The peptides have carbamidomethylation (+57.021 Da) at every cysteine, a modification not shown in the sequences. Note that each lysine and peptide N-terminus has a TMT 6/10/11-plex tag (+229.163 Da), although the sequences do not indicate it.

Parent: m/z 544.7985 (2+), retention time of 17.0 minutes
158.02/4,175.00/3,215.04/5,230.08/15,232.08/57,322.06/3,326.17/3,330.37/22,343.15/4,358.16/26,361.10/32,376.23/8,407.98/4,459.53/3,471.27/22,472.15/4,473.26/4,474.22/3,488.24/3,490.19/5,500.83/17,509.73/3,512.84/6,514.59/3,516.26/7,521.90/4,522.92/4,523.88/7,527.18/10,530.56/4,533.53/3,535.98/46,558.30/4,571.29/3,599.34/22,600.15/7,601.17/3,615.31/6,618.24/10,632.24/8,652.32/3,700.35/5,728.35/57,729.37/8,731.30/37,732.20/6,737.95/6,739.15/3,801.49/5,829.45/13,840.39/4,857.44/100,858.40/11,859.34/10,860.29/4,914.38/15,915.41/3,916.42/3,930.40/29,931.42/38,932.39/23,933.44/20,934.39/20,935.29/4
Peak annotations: y1-NH3 158.02 | y1 175.00 | y2-NH3 215.04 | y2 232.08 | y3-H2O 343.15 | b1 358.16 | y3 361.10 | b2 471.27 | y4 490.19 | p-H2O(2+) 535.98 | a3 571.29 | b3 599.34 | y5 618.24 | a4 700.35 | b4 728.35 | b4 M+1 729.37 | y6 731.30 | y6 M+1 732.20 | a5 829.45 | b5-NH3 840.39 | b5 857.44 | b5 M+1 858.40 | b6 914.38 | b6 M+1 915.41
Likeliest peptide: QLQEEGR
Confidence: 0.99
PTMs: only the fixed ones | Elemental formula: C42[13C]4H78N13[15N]O16 | Monoisotopic mass: 1087.5825 Da | Bond coverage: 6 of 6 | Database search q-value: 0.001 | Protein match: Envoplakin (Evpl, Q9D952) | Location: 1613-1619 | Observed mass: 1087.582 Da | Order taken from the database: none

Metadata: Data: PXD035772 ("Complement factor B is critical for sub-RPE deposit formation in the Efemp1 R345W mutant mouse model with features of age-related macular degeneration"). The sample analysed here came from Mus musculus. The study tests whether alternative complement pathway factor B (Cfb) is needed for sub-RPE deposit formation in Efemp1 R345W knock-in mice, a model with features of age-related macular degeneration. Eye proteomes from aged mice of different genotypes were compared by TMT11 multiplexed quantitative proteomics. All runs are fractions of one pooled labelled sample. Proteins were cut into peptides with trypsin. Instrument: Orbitrap Fusion Lumos, CID. Fragment m/z values are accurate only to about 0.5.